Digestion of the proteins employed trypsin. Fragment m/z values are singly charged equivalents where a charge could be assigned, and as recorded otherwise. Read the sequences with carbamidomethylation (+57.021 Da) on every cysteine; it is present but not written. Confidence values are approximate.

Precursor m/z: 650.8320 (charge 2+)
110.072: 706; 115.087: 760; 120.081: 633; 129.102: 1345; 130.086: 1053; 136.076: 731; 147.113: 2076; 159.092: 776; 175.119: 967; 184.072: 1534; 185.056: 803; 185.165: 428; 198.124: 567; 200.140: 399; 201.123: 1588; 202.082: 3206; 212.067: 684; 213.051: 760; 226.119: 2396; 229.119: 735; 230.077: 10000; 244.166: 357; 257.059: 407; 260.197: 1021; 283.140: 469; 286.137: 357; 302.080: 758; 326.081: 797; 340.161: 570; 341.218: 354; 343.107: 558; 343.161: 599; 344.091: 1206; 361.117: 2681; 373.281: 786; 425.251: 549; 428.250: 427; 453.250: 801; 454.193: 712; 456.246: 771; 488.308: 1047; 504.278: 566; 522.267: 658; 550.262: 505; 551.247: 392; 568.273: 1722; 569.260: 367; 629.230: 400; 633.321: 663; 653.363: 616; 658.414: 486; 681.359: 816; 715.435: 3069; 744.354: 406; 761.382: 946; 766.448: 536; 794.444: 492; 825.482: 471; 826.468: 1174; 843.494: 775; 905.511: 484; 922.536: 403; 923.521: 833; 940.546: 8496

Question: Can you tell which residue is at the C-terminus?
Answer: Lysine (K).

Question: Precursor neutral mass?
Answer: From (m/z − 1.00728) × 2 we get 1299.649 Da.

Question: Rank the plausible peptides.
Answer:
* NDMPQGGIDLLK (99%)

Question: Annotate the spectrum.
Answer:
y1-H2O: 129.10
y1-NH3: 130.09
y1: 147.11
PQ-CO internal: 198.12
ID-CO internal: 201.12
a2: 202.08
b2-H2O: 212.07
b2-NH3: 213.05
PQ internal: 226.12
ID internal: 229.12
b2: 230.08
y2: 260.20
PQG internal: 283.14
GID internal: 286.14
PQGG internal: 340.16
b3-H2O: 343.11
GGID internal: 343.16
b3-NH3: 344.09
b3: 361.12
y3: 373.28
y4: 488.31
PQGGID internal: 568.27
y6: 658.41
y7: 715.44
y8-H2O: 825.48
y8-NH3: 826.47
y8: 843.49
y9-H2O: 922.54
y9-NH3: 923.52
y9: 940.55

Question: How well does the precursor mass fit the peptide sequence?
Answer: The theoretical m/z is 650.8319, which gives an error of +0.1 ppm.

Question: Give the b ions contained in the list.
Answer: b2 and b3.